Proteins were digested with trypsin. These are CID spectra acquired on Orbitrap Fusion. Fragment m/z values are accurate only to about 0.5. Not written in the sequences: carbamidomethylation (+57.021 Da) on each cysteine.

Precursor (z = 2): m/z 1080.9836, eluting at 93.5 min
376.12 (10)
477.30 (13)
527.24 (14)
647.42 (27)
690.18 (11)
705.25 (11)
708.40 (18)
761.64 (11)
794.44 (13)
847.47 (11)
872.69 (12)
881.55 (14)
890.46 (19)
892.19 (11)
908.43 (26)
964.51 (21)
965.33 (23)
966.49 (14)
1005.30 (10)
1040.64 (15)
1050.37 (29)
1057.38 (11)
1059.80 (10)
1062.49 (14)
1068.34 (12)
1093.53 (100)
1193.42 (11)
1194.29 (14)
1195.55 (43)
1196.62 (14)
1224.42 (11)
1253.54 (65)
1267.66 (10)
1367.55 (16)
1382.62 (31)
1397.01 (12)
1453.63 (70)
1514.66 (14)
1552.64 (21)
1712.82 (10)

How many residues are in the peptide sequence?
The peptide has 19 residues.

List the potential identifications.
AYTLCVAECPDSFGLTNSR
Posterior probability: 99%

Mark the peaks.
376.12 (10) y3
477.30 (13) y4
527.24 (14) none
647.42 (27) y6
690.18 (11) none
705.25 (11) none
708.40 (18) b6
761.64 (11) none
794.44 (13) y7
847.47 (11) none
872.69 (12) none
881.55 (14) y8
890.46 (19) b8-H2O
892.19 (11) none
908.43 (26) b8
964.51 (21) none
965.33 (23) none
966.49 (14) none
1005.30 (10) none
1040.64 (15) none
1050.37 (29) b9-H2O
1057.38 (11) none
1059.80 (10) none
1062.49 (14) none
1068.34 (12) b9
1093.53 (100) y10
1193.42 (11) none
1194.29 (14) none
1195.55 (43) none
1196.62 (14) none
1224.42 (11) none
1253.54 (65) y11
1267.66 (10) none
1367.55 (16) b12
1382.62 (31) y12
1397.01 (12) none
1453.63 (70) y13
1514.66 (14) b13
1552.64 (21) y14
1712.82 (10) y15

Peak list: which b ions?
b6, b8, b9, b12 and b13.